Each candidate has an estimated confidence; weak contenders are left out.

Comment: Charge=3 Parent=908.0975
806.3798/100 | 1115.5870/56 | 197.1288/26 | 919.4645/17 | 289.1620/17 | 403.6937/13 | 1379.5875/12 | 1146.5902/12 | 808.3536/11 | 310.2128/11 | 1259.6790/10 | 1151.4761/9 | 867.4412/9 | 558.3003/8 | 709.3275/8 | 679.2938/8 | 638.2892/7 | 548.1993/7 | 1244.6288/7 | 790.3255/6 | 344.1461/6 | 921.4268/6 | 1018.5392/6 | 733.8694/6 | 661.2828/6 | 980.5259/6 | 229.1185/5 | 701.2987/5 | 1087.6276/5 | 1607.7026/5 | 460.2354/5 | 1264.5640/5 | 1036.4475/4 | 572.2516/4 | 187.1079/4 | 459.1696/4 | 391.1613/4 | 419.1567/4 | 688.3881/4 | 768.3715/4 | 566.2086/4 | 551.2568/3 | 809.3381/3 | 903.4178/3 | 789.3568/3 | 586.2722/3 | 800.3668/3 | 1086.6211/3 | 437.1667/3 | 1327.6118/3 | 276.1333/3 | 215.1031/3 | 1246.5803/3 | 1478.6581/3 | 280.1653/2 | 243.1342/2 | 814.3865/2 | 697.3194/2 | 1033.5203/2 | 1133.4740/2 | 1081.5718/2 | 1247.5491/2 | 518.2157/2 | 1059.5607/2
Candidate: ESGYELELDDIDVEPVLPASFDNR
Confidence: 0.99
PTMs: none
Molecular formula: C119H180N28O45
Calculated monoisotopic mass: 2721.2657 Da
Mass error: +1.8 ppm
Intensity explained: 78%
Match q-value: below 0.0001
Protein match: Bifunctional aspartokinase/homoserine dehydrogenase (thrA, A0A6L9JP66)
Position in protein: 689-712
Taxon: Photorhabdus laumondii
Precursor neutral mass: 2721.271 Da
Assigned peaks:
187.1079  internal DV-CO
197.1288  internal PV
215.1031  internal DV
229.1185  internal LD
243.1342  internal EL
276.1333  y4 2+
289.1620  y2
310.2128  internal PVL
344.1461  internal LDD
403.6937  y7 2+
419.1567  b4-H2O
437.1667  b4
459.1696  internal DDID
460.2354  y8 2+
548.1993  b5-H2O
551.2568  y4
558.3003  y10 2+
566.2086  b5
638.2892  y5
661.2828  b6-H2O
679.2938  b6
709.3275  y6
789.3568  y7-NH3
790.3255  b7-H2O
806.3798  y7
903.4178  b8-H2O
919.4645  y8
921.4268  b8
1018.5392  y9
1036.4475  b9
1115.5870  y10
1133.4740  b10-H2O
1151.4761  b10
1244.6288  y11
1264.5640  b11
1379.5875  b12
1478.6581  b13
1607.7026  b14

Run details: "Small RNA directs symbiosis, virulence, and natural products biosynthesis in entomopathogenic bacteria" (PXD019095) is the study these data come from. The specimen is from Photorhabdus laumondii. Cleavage enzyme: trypsin. Measured on Q Exactive.